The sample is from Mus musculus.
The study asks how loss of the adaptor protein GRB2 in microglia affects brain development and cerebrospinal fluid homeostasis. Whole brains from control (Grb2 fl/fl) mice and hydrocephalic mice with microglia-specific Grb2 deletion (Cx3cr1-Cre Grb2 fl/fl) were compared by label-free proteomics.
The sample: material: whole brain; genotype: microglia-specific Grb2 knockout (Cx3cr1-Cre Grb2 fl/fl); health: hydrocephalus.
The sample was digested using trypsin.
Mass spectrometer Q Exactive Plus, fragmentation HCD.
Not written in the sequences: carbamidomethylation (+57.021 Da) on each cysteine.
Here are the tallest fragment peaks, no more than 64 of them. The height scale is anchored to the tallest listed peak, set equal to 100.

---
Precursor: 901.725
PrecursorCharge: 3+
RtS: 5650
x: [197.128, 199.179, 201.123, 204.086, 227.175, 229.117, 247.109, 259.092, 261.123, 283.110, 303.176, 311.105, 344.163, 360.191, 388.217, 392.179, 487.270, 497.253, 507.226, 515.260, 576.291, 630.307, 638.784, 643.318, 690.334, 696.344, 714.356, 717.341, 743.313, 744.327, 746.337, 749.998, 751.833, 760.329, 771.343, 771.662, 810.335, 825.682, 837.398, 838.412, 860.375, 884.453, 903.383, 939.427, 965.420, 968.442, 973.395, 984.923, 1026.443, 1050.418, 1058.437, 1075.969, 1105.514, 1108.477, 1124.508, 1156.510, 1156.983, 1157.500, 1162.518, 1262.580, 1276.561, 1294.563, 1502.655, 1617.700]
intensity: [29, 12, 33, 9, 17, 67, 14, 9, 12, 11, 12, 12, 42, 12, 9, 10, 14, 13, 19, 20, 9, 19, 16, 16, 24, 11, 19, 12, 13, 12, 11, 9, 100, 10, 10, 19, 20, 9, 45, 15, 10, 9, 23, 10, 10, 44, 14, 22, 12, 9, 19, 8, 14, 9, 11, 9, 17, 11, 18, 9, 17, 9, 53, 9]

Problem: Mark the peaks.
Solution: y2 303.176, y4 576.291, y5 690.334, y6 837.398, y7 968.442, y9 1162.518, y10 1276.561, y10++ 638.784, y12 1502.655, y12++ 751.833, y13 1617.700, y15++ 903.383, y16++ 984.923, y17++ 1058.437, y20+++ 825.682, b2 229.117, b3 392.179, y12-NH3++ 743.313, a2 201.123, PV internal 197.128, VM(ox) internal 247.109, YP internal 261.123, M(ox)Y-CO internal 283.110, M(ox)Y internal 311.105, PVM(ox) internal 344.163, YPV internal 360.191, YPVM(ox) internal 507.226

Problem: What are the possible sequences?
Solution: VEYPVM(ox)YSTDPENGHMFNCIQR, 99%